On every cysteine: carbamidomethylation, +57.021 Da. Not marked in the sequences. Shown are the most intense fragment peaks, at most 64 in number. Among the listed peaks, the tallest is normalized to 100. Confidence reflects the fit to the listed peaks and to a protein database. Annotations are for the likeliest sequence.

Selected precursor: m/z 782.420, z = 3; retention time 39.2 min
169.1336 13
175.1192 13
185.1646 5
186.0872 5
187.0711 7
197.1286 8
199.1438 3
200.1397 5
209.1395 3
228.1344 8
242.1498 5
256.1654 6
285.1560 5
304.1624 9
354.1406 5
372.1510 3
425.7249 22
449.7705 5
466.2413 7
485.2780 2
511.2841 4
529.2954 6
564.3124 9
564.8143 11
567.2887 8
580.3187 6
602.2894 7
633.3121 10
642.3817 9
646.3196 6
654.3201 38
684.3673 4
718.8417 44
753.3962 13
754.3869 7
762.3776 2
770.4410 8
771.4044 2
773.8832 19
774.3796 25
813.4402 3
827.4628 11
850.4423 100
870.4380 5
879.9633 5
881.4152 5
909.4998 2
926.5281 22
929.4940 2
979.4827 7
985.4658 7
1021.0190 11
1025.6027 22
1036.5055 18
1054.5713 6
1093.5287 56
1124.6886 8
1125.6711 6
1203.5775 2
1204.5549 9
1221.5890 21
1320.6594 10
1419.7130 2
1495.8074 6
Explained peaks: y(1) = 175.1192, y(4) = 466.2413, y(5) = 567.2887, y(6) = 654.3201, y(7) = 753.3962, y(8) = 850.4423, y(8)++ = 425.7249, y(9) = 979.4827, y(10) = 1036.5055, y(11) = 1093.5287, y(12) = 1221.5890, y(13) = 1320.6594, y(14) = 1419.7130, b(2) = 200.1397, b(5) = 529.2954, b(6) = 642.3817, b(7) = 770.4410, b(8) = 827.4628, b(9) = 926.5281, b(10) = 1025.6027, b(15) = 1495.8074, y(12)-H2O = 1203.5775, y(12)-NH3 = 1204.5549, y(12)-H2O++ = 602.2894, b(5)-H2O = 511.2841, b(9)-NH3 = 909.4998, int(PV-CO) = 169.1336, int(QG) = 186.0872, int(GE) = 187.0711, int(PV) = 197.1286, int(VV) = 199.1438, int(VQ) = 228.1344, int(IQ) = 242.1498, int(GVV) = 256.1654, int(QGV) = 285.1560, int(QGGE) = 372.1510
Candidates: {"AKETVIQGVVVQGGEPVSTGYAR": 0.99}
Mods: none | Explained intensity: 68% | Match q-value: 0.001 | Organism: Frankia alni | Specificity: one end was not made by the enzyme | Stretches of unproven order: A1-K2, E3-V5, G20-A22

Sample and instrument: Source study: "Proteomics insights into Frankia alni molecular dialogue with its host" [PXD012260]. The sample is from Frankia alni ACN14a. Experimental condition: strain: ACN14a. The protease here was trypsin. Recorded on Q Exactive.